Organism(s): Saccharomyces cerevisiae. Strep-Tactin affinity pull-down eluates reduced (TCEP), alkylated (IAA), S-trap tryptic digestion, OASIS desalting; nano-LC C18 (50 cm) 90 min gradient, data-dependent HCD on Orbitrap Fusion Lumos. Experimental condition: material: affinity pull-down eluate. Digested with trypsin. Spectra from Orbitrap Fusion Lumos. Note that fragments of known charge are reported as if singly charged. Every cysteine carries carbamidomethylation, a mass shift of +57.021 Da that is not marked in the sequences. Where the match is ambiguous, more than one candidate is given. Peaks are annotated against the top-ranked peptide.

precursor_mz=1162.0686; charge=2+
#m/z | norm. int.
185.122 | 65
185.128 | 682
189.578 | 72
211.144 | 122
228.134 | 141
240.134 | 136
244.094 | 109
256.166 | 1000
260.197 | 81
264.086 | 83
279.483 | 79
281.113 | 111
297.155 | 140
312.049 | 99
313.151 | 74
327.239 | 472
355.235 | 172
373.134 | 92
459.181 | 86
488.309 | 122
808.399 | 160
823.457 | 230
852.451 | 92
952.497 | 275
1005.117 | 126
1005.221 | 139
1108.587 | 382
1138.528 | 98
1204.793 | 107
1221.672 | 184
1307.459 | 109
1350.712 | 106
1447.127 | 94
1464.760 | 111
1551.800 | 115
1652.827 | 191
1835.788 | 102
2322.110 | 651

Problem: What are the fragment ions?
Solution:
260.197	y2+
488.309	y4+
823.457	y7+
952.497	y8+
1108.587	y10+
1221.672	y11+
1350.712	y12+
1464.760	y13+
1551.800	y14+
1652.827	y15+
228.134	b2+
373.134	int NEE

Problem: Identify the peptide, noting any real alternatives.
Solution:
  LNNEEATSNELGVETSFDILK - 0.99

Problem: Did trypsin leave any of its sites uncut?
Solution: Count: 0.

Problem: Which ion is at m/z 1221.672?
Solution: Identity of m/z 1221.672: y11+ - the last 11 residues (LGVETSFDILK), charge 1+.

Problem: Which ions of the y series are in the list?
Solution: y2, y4, y7, y8, y10, y11, y12, y13, y14 and y15.

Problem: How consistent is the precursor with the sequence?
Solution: The error is 0.0 ppm relative to the theoretical m/z of 1162.0686.